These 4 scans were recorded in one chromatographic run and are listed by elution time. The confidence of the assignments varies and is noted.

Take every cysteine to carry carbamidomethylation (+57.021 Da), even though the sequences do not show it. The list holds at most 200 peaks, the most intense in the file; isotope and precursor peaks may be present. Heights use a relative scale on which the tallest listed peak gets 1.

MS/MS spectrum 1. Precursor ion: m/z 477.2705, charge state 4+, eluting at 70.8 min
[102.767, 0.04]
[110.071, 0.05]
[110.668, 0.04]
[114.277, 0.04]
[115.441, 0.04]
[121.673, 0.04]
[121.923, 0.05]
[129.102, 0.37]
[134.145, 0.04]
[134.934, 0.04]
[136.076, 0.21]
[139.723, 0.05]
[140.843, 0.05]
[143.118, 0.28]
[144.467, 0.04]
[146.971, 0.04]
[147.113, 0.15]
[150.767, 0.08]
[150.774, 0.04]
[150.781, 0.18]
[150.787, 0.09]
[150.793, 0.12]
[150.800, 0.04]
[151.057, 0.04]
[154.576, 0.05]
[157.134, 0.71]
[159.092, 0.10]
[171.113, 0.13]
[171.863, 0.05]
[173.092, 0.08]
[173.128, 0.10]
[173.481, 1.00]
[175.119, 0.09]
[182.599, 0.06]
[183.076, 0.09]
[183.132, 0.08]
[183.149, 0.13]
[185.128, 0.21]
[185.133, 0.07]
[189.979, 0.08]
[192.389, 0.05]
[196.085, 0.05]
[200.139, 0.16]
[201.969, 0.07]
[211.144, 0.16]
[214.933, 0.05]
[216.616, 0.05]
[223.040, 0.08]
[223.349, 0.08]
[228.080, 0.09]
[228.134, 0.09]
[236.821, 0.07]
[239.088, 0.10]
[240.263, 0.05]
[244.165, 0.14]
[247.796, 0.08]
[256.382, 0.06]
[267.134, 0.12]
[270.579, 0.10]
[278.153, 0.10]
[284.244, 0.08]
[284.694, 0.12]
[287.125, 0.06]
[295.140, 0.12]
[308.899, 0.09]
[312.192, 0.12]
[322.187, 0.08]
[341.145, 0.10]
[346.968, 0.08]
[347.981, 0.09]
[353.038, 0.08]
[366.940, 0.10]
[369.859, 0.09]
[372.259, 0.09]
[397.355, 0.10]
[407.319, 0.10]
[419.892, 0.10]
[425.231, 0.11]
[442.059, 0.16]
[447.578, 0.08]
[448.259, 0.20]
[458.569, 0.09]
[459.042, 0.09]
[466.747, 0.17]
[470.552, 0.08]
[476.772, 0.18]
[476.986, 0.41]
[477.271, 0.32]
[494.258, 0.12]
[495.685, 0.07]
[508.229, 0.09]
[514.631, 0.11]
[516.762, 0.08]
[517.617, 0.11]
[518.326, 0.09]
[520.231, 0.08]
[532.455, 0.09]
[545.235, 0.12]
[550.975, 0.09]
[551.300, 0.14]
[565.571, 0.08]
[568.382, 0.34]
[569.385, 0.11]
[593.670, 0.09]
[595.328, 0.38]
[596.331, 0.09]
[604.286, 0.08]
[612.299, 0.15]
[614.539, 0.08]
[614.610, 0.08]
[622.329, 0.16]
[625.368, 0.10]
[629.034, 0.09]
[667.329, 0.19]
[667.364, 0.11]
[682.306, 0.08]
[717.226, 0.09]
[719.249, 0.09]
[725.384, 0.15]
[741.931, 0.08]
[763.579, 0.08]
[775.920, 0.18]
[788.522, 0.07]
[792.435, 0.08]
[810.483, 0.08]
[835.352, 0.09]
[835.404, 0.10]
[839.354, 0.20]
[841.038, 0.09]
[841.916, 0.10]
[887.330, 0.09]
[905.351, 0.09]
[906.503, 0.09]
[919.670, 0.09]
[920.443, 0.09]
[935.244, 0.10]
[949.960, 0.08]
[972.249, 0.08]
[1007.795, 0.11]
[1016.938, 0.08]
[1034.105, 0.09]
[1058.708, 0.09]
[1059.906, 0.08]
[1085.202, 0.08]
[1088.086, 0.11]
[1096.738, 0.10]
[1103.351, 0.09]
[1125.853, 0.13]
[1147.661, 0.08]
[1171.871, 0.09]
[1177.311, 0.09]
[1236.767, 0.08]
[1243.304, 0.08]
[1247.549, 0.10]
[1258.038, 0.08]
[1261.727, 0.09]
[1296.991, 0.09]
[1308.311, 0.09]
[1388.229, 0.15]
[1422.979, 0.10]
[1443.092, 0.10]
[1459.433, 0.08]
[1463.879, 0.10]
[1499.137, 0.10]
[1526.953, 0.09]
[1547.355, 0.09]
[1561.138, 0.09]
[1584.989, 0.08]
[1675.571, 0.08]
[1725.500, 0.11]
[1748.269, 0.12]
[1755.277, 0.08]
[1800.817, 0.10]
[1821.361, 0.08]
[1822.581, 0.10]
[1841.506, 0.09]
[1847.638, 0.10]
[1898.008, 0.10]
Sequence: ALAVDWKDPVNQPVKPK picked at isotope +1 (fairly high, 90%)
Mods: none
Matched intensity: 14%
Backbone bonds with an ion: 8 of 16
Observed mass: 1905.053 Da (M+1 peak)
Stretches of unproven order: A1-L2, A3-V4, D5-W6, K7-V10, N11-Q12, P13-V14
Peak labels:
- 129.102: y1-H2O
- 147.113: y1
- 157.134: a2
- 159.092: imm. W
- 185.128: b2
- 244.165: y2
- 284.694: y5^2
- 372.259: y3
- 517.617: y13^3
- 568.382: y5
- 569.385: y5+i
- 625.368: y11^2
- 775.920: y13^2
- 810.483: y7

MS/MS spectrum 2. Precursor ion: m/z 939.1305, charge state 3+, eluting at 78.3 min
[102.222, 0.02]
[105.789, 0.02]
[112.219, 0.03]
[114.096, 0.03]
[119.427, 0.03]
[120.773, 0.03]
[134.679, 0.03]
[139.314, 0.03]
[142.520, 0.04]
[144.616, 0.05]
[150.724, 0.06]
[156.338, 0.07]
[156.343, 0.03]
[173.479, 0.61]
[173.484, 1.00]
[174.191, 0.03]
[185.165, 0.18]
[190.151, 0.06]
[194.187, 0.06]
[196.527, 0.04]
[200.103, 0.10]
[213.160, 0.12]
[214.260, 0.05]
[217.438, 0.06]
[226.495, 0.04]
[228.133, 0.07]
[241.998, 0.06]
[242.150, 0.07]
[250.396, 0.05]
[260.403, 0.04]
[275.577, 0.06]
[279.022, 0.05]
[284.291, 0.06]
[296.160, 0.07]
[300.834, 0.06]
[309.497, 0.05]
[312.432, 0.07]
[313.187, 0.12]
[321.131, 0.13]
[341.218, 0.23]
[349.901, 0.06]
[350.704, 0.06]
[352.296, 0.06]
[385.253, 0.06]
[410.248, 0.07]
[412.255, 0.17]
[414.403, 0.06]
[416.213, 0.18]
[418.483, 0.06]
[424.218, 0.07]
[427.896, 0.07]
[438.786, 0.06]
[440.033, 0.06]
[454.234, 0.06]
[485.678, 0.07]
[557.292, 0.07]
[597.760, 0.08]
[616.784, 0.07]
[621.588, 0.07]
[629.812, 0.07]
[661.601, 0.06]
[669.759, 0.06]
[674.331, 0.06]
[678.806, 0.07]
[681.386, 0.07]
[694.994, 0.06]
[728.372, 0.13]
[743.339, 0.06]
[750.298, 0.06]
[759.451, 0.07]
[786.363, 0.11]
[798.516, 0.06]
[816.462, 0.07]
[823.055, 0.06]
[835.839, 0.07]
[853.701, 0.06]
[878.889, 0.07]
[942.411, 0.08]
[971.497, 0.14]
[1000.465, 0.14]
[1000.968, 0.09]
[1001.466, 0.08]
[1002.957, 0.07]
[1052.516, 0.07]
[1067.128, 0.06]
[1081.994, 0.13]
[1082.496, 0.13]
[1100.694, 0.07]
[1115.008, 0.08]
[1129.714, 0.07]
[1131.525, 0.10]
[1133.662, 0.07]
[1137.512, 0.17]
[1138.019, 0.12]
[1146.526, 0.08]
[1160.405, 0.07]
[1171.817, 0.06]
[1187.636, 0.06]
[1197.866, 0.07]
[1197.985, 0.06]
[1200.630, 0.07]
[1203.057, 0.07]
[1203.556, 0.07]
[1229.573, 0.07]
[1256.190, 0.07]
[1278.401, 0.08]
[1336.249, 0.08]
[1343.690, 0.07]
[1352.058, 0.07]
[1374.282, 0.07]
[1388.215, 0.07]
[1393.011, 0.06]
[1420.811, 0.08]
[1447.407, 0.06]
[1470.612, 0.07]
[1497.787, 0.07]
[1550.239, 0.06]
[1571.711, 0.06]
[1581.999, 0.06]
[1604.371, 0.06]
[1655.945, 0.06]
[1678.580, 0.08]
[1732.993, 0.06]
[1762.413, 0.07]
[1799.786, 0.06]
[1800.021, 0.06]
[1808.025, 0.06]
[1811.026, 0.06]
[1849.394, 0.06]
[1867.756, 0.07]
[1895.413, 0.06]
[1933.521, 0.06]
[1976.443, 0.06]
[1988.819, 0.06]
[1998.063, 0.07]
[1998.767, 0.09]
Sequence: VLQAIQYVQSNPDEVCPAGW[Oxidation]KPGDK (low, 40%)
Observed mass: 2814.370 Da
Peak labels:
- 185.165: a2
- 213.160: b2
- 313.187: internal-LQA
- 341.218: b3
- 412.255: b4
- 416.213: y4
- 728.372: y6-H2O
- 786.363: y14^2
- 816.462: b7
- 942.411: y17-NH3^2
- 971.497: y9
- 1000.465: y18^2
- 1000.968: y18^2+i
- 1001.466: y18^2+2i
- 1081.994: y19^2
- 1082.496: y19^2+i
- 1131.525: y10
- 1137.512: y20-NH3^2
- 1138.019: y20-NH3^2+i
- 1229.573: y22-NH3^2
- 1571.711: y14

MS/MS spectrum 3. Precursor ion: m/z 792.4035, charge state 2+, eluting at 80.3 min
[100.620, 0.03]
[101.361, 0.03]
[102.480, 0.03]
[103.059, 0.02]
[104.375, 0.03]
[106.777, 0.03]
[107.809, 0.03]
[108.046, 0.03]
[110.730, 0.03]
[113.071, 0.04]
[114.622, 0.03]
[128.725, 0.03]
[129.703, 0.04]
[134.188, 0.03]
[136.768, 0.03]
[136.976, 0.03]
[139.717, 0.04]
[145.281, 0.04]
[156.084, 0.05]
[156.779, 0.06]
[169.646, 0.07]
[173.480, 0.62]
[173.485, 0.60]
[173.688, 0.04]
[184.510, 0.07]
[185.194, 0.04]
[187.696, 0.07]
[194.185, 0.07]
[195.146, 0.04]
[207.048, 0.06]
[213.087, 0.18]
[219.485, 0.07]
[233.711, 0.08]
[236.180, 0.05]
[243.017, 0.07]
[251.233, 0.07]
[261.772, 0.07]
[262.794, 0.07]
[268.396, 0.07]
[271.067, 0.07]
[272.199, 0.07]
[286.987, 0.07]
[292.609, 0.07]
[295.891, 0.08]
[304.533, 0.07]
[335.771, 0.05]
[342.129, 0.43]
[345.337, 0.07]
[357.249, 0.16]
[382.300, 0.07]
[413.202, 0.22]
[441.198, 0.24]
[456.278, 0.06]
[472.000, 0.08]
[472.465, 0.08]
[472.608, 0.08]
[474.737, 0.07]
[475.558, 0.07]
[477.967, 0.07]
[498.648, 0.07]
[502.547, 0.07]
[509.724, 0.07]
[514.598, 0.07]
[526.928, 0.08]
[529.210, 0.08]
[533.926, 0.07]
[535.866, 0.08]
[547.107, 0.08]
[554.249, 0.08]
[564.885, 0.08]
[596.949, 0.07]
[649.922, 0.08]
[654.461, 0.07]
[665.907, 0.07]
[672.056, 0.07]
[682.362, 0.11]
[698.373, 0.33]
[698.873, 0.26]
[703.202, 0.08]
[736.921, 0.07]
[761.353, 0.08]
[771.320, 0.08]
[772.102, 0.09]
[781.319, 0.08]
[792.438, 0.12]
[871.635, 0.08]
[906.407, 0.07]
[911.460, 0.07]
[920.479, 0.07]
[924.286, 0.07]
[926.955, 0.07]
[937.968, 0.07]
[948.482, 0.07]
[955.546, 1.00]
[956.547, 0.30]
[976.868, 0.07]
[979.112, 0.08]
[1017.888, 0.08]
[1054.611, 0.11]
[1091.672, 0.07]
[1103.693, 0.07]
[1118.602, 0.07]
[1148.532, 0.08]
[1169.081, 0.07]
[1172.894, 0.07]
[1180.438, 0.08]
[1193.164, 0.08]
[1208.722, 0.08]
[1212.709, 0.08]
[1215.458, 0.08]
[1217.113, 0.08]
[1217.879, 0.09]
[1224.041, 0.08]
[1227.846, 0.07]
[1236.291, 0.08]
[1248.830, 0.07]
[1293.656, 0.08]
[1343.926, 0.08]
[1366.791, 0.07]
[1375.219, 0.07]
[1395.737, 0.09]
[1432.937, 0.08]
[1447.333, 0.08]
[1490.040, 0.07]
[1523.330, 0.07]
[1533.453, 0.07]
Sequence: GMPDEVPITESAPLK (low, 55%)
Observed mass: 1582.792 Da
Peak labels:
- 357.249: y3
- 698.373: y13^2
- 698.873: y13^2+i
- 955.546: y9
- 956.547: y9+i
- 1054.611: y10
- 1395.737: y13

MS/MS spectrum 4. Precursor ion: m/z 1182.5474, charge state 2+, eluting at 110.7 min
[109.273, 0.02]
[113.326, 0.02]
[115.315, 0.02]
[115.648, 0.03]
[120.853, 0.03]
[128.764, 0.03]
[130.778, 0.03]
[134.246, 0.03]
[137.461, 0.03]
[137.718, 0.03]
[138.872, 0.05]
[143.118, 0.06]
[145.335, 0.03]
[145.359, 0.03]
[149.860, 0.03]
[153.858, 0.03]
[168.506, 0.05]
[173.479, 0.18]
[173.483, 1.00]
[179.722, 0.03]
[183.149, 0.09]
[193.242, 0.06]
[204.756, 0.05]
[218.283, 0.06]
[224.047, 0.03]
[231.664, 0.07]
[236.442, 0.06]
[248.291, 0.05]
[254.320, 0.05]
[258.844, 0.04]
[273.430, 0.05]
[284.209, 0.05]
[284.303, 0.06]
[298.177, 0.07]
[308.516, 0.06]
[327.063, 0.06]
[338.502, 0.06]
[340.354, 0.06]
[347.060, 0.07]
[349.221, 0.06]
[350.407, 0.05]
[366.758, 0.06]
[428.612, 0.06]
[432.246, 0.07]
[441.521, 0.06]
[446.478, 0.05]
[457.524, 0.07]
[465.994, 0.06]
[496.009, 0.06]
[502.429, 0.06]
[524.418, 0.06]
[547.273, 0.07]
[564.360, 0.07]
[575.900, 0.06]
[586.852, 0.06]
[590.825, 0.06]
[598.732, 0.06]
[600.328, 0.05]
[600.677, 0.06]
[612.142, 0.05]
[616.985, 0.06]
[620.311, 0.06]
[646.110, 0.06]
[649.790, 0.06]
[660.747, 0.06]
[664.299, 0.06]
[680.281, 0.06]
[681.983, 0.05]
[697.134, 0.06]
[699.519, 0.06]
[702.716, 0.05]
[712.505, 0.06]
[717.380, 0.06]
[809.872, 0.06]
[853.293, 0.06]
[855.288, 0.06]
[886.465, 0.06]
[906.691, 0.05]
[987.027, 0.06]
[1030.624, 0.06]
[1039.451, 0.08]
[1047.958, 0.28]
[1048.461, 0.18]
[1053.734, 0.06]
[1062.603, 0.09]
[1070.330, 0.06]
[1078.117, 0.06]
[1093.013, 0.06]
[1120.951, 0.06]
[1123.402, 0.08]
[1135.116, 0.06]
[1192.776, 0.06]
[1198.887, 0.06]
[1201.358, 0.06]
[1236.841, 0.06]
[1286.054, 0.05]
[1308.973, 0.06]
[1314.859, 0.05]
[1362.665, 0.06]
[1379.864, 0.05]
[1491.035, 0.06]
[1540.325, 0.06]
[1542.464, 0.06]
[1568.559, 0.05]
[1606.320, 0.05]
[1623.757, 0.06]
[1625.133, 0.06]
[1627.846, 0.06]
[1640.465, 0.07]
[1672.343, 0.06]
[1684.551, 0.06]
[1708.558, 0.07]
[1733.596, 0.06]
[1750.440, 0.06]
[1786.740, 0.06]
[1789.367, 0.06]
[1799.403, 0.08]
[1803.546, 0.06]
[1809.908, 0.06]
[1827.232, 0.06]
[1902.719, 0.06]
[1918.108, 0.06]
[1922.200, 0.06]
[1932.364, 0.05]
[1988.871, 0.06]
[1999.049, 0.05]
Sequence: GLVPLSNTN[Deamidated]GESWCMGLDGLDK (low, 45%); alternatively GLVPLSN[Deamidated]TNGESWCMGLDGLDK (very low, 15%)
Observed mass: 2363.080 Da
Peak labels, assuming the first:
- 143.118: a2
- 349.221: b4-H2O
- 432.246: y4
- 547.273: y5
- 717.380: y7
- 1039.451: y19-NH3^2
- 1047.958: y19^2
- 1048.461: y19^2+i

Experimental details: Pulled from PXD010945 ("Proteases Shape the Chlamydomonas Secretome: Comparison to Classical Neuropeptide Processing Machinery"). Organism of origin: Chlamydomonas reinhardtii. Recorded for this sample: material: soluble secretome of mating gametes; extract: SDS-PAGE gel slice, tryptic digest. Digestion: trypsin. The instrument in this experiment was Orbitrap Fusion; ions were fragmented by HCD.